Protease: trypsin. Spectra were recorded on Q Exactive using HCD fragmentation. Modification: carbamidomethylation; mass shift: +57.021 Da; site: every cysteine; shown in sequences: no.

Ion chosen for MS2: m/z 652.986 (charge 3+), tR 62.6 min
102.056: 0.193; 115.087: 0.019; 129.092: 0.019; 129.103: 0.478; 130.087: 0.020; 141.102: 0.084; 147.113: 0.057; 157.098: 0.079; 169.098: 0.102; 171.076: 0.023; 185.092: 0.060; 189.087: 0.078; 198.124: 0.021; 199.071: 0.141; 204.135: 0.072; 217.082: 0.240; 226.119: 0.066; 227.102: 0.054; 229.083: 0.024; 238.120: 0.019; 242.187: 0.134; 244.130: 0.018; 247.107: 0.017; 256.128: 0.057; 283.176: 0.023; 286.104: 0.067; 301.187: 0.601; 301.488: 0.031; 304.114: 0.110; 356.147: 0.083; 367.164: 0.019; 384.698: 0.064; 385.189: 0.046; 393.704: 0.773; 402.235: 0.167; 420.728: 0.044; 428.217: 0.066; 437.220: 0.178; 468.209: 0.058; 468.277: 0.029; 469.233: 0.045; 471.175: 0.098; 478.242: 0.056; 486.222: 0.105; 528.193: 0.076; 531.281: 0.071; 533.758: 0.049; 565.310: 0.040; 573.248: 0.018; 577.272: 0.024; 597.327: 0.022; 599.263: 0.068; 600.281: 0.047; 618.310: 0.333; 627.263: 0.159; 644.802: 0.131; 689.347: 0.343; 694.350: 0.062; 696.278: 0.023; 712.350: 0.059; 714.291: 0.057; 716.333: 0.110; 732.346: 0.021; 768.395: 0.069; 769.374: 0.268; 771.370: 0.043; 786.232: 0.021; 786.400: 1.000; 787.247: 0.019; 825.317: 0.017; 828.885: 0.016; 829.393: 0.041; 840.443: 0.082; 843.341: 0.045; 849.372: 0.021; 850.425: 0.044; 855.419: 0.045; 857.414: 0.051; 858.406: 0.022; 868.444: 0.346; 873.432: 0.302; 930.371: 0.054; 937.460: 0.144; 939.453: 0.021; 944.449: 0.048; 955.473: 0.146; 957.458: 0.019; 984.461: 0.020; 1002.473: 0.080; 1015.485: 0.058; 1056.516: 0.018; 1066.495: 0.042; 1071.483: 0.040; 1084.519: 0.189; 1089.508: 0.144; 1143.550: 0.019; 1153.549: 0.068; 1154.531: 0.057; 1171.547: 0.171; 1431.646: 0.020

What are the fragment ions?
102.056 [imm E] | 129.103 [y1-H2O] | 130.087 [y1-NH3] | 141.102 [PA-CO internal] | 147.113 [y1] | 157.098 [GV internal] | 169.098 [PA internal] | 185.092 [SP internal] | 189.087 [SE-CO internal] | 199.071 [SE-H2O internal] | 204.135 [y2] | 217.082 [SE internal] | 226.119 [GVS-H2O internal] | 227.102 [PE internal] | 238.120 [SPA-H2O internal] | 242.187 [b2] | 244.130 [GVS internal] | 256.128 [SPA internal] | 283.176 [y3-H2O] | 286.104 [SES-H2O internal] | 301.187 [y3] | 304.114 [SES internal] | 356.147 [PEE internal] | 384.698 [y8-H2O++] | 385.189 [b7++] | 393.704 [y8++] | 402.235 [y4] | 428.217 [y9-H2O++] | 437.220 [y9++] | 469.233 [b9-H2O++] | 471.175 [PEED internal] | 478.242 [b9++] | 486.222 [PASET internal] | 528.193 [PEEDG internal] | 531.281 [y5] | 533.758 [b10-H2O++] | 577.272 [b11-H2O++] | 597.327 [b5] | 618.310 [y6] | 627.263 [PEEDGV internal] | 689.347 [y7] | 712.350 [b6] | 768.395 [y8-H2O] | 769.374 [b7] | 786.400 [y8] | 828.885 [b16++] | 840.443 [a8] | 849.372 [y17-H2O++] | 850.425 [b8-H2O] | 855.419 [y9-H2O] | 868.444 [b8] | 873.432 [y9] | 937.460 [b9-H2O] | 955.473 [b9] | 984.461 [y10-H2O] | 1002.473 [y10] | 1056.516 [a10] | 1084.519 [b10] | 1089.508 [y11] | 1143.550 [a11] | 1153.549 [b11-H2O] | 1154.531 [b11-NH3] | 1171.547 [b11]

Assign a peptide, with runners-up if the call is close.
KLPEEDGVSESPASETPGK, 99%

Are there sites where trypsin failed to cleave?
1, located after K1.

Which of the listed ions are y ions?
y1, y2, y3, y4, y5, y6, y7, y8, y9, y10 and y11.